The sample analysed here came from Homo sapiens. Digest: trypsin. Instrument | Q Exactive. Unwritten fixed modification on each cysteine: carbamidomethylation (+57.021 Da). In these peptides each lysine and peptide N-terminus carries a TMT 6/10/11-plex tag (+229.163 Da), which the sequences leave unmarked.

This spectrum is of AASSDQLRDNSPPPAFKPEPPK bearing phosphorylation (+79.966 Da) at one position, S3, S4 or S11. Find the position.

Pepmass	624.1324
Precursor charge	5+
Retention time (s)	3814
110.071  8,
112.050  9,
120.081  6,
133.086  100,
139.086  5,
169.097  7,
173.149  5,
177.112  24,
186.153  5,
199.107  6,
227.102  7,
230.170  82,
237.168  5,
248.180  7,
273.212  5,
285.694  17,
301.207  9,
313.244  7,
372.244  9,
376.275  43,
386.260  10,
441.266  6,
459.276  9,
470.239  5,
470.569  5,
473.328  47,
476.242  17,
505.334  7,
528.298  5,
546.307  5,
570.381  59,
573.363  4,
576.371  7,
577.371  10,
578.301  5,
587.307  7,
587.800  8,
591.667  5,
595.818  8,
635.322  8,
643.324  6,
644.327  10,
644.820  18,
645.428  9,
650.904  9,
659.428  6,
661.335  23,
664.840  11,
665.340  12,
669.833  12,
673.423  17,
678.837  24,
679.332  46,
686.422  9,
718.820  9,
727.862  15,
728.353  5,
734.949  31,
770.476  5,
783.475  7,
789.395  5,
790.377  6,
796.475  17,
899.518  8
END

The modified site is S11, giving AASSDQLRDNS(ph)PPPAFKPEPPK. It is S11, and not S4, that fits b9++ at 587.307, b10++ at 644.327 and b5+ at 661.335. What is seen for b3+ at 459.276, b10++ at 644.327 and b5+ at 661.335 fits S11 and does not fit S3.

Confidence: very strong
Fragment ions:
376.275  y1+
473.328  y2+
237.168  y2++
570.381  y3+
285.694  y3++
796.475  y5+
577.371  y6++
650.904  y7++
686.422  y8++
734.949  y9++
783.475  y10++
301.207  b1+
372.244  b2+
459.276  b3+
546.307  b4+
661.335  b5+
789.395  b6+
587.307  b9++
644.327  b10++
441.266  b3-H2O+
528.298  b4-H2O+
643.324  b5-H2O+
578.301  b9-H2O++
635.322  b10-H2O++
678.837  b11-H3PO4++
718.820  b11-H2O++
273.212  a1+
169.097  int. PA
199.107  int. PE-CO
227.102  int. PE
505.334  int. FK
576.371  int. AFK
673.423  int. PAFK
770.476  int. PPAFK
899.518  int. PAFKPE
120.081  immonium F
230.170  intact tag